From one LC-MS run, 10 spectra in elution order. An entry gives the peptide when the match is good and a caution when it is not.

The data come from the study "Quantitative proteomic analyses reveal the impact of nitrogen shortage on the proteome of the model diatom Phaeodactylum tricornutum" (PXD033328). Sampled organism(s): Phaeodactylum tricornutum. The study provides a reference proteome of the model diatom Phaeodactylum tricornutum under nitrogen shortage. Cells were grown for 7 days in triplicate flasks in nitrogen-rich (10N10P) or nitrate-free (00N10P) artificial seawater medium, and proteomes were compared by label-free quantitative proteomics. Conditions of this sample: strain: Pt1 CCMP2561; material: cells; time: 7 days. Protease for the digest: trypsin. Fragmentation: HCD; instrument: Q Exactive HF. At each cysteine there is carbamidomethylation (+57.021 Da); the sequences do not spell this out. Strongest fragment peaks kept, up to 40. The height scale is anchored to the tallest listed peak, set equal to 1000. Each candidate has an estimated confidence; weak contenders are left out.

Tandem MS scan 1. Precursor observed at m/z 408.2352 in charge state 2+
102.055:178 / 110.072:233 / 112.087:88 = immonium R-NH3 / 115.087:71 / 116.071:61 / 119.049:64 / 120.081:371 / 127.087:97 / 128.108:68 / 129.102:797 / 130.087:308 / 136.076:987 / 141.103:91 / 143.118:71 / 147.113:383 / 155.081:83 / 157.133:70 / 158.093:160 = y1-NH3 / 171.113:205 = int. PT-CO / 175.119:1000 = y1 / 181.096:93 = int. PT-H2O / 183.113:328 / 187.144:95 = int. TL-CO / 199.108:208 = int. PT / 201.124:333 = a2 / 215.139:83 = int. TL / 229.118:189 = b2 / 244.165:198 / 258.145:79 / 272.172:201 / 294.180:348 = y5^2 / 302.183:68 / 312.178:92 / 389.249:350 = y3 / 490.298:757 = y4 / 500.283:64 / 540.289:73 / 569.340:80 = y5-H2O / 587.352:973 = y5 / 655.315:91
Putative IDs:
#1 IDPTLTR: low
#2 VEPTLTR: very low

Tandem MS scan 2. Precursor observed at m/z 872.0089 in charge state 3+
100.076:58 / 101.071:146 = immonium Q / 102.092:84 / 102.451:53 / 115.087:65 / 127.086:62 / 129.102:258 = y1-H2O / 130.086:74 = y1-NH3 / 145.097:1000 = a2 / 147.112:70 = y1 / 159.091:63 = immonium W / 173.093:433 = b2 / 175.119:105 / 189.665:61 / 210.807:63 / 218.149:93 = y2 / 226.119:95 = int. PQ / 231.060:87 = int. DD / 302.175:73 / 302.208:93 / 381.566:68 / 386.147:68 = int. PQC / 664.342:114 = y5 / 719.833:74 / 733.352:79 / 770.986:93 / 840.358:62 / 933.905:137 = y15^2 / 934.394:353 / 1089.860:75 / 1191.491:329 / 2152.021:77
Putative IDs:
#1 TADDDDDPQCQDGDKNCPYWAK: low

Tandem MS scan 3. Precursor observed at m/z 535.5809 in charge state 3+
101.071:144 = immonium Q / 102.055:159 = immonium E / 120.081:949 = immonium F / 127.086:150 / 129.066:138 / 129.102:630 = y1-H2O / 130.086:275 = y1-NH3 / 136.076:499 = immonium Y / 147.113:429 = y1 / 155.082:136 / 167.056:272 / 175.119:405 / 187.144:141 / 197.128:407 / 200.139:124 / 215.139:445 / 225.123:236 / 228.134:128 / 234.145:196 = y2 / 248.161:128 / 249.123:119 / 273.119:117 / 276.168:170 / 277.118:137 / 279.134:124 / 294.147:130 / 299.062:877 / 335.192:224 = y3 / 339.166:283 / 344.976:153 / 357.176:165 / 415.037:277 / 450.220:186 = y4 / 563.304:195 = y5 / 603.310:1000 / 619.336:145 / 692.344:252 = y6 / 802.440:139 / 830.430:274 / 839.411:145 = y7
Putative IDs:
#1 YKCDQAFELDTSK: high
Explained intensity: 39%
Cleavages seen: 7 of 12

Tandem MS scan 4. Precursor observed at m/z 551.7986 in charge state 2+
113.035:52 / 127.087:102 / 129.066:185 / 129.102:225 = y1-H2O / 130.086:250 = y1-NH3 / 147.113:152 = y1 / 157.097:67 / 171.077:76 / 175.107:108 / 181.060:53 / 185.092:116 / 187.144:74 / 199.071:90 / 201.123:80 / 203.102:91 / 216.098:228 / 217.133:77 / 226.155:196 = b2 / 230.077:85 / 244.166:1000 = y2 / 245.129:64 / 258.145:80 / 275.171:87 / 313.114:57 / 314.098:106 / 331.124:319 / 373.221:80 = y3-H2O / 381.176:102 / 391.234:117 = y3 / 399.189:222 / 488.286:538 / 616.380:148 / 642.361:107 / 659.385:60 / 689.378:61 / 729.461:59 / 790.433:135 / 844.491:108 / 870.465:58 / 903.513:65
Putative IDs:
#1 KPSNSPTFPK: low

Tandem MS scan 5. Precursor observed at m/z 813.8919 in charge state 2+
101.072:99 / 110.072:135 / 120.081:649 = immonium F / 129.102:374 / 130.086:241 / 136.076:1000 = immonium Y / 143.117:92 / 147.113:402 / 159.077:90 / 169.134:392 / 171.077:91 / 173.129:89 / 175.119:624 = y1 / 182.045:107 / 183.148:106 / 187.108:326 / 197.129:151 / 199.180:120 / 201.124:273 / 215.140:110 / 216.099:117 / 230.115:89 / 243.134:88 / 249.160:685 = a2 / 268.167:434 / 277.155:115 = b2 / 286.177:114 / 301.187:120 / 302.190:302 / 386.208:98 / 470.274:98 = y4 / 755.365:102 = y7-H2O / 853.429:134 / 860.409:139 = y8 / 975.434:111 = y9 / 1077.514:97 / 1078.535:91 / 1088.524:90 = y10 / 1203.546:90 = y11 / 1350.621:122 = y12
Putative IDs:
#1 YIFDIDSSSEPTPR: fairly high
Explained intensity: 44%
Cleavages seen: 7 of 13

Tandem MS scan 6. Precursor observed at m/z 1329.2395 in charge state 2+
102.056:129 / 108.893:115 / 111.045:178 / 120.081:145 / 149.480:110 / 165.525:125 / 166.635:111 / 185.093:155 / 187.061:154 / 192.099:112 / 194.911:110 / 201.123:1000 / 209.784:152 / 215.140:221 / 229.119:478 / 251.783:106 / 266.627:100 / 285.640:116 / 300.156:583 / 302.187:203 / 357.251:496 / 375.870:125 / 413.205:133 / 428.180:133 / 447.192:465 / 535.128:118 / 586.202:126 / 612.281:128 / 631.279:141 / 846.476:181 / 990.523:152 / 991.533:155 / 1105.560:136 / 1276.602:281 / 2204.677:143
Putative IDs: not identified

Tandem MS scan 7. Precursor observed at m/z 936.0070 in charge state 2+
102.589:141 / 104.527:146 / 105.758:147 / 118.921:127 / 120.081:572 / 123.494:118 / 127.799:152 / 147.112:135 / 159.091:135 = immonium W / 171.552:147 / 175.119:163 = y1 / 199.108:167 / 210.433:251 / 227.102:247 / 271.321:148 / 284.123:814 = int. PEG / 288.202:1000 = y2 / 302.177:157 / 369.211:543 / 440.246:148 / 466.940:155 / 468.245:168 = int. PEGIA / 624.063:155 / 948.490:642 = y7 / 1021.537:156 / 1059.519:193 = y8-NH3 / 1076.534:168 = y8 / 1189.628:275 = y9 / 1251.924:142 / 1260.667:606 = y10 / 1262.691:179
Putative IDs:
#1 LTPEGIAIQPVYWDLR: fairly high
Explained intensity: 50%
Cleavages seen: 6 of 15

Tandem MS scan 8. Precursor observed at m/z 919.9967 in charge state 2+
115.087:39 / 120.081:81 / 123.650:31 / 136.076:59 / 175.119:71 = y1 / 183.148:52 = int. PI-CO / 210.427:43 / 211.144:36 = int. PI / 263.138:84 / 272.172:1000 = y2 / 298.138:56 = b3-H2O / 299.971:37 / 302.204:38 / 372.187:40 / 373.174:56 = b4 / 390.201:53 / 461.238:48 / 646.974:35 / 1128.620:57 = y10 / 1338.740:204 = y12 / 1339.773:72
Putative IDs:
#1 DSLGQPISLEVLSLDPR: fairly high
Explained intensity: 70%
Cleavages seen: 5 of 16

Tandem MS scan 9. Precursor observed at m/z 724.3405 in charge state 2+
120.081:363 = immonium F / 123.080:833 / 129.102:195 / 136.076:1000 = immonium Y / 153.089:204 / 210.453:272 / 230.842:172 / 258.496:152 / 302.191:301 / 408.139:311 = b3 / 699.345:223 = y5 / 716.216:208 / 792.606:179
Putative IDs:
#1 YEDLLDTFFER: low

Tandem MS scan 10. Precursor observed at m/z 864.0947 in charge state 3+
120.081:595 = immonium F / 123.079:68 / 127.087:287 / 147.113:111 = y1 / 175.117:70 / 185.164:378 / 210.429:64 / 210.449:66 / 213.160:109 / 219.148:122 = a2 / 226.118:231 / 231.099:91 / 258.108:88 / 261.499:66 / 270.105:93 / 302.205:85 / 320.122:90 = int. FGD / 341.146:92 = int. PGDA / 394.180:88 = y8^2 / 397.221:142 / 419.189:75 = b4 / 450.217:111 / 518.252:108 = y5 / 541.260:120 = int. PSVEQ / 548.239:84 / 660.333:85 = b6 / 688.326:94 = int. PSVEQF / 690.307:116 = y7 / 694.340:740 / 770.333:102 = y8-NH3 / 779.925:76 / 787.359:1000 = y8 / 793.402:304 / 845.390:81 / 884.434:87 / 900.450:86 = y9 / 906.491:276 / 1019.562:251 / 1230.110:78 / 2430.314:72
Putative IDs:
#1 VFGDIQPSVEQFLTELPGDANGEK: fairly high
Explained intensity: 42%
Cleavages seen: 7 of 23